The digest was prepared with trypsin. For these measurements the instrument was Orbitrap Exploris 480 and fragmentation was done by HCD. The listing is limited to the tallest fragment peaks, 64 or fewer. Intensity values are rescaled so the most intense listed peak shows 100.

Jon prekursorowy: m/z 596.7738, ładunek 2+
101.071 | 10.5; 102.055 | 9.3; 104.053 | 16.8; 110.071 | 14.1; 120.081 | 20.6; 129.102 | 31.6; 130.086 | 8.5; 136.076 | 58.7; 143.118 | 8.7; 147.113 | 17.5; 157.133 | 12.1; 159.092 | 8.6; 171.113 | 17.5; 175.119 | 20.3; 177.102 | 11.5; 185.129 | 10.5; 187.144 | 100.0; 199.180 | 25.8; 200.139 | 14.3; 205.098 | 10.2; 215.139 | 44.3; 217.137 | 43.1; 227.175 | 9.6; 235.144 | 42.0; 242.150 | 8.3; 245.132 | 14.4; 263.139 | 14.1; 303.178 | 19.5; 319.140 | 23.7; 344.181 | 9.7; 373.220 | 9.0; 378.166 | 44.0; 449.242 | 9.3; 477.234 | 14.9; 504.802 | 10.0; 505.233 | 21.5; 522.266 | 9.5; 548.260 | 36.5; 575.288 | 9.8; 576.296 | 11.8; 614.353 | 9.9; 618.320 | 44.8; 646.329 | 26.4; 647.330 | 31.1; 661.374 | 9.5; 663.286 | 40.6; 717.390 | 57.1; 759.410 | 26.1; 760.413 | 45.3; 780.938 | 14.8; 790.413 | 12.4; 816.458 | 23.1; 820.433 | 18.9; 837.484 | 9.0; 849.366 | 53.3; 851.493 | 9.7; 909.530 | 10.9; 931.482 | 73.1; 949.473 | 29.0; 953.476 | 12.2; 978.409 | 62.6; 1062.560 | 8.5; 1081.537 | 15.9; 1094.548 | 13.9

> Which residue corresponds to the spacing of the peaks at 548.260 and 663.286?
With a residue mass of 115.027, aspartate (D) matches the gap of 115.026.

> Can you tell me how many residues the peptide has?
Length: 10 residues.

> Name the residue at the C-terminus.
R = arginine.

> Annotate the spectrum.
  175.119 y1
  548.260 y5
  663.286 y6
  849.366 y7
  978.409 y8
  215.139 b2
  344.181 b3
  187.144 a2
  102.055 immonium E
  104.053 immonium M
  159.092 immonium W

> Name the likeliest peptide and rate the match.
TLEWDGANMR
Confidence: confident, 99%
Probable co-eluting peptide: GFNIIATANNR (2+), giving b2 205.098, b3 319.140, y5 575.288, y6 646.329, b7 717.390, y7 759.410